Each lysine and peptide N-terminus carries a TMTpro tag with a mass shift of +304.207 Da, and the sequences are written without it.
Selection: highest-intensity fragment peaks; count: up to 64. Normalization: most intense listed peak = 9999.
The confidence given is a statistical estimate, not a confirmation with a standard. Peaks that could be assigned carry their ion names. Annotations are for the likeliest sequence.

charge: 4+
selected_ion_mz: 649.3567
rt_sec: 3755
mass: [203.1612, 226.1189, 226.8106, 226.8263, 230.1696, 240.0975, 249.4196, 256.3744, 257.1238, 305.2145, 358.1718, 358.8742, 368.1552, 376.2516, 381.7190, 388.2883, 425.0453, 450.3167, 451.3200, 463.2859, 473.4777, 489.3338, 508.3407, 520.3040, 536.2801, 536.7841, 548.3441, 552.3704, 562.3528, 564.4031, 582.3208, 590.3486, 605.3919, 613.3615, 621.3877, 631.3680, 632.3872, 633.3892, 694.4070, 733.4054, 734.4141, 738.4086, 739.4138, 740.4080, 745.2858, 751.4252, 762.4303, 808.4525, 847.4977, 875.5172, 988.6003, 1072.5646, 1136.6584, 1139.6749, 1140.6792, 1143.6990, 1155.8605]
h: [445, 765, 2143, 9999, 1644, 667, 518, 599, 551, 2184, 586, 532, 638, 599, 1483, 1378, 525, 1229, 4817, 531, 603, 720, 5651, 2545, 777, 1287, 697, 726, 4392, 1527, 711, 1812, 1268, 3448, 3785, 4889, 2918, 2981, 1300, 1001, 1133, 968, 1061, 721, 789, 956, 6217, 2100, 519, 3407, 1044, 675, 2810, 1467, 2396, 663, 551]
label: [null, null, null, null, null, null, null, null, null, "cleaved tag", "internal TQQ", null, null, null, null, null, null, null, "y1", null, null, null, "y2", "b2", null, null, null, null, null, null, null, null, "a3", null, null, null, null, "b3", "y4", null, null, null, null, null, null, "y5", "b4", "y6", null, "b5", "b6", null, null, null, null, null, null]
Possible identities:
#1 TNIELLTQQQQGQGGGEGK [very high]
Modified residues: only the fixed ones | Theoretical neutral mass: 2593.3957 Da | Precursor mass error: +0.8 ppm | Share of listed intensity explained: 34% | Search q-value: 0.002 | Protein's organism: Bdellovibrio bacteriovorus | Measured neutral mass: 2593.398 Da

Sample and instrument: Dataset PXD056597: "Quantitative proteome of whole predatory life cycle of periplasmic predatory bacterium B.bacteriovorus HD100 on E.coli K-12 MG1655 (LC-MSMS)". Organism: Bdellovibrio bacteriovorus HD100. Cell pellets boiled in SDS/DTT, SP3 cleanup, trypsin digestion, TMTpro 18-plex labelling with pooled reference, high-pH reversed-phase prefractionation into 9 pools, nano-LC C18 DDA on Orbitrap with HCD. Digest: trypsin. Recorded on Orbitrap Fusion Lumos.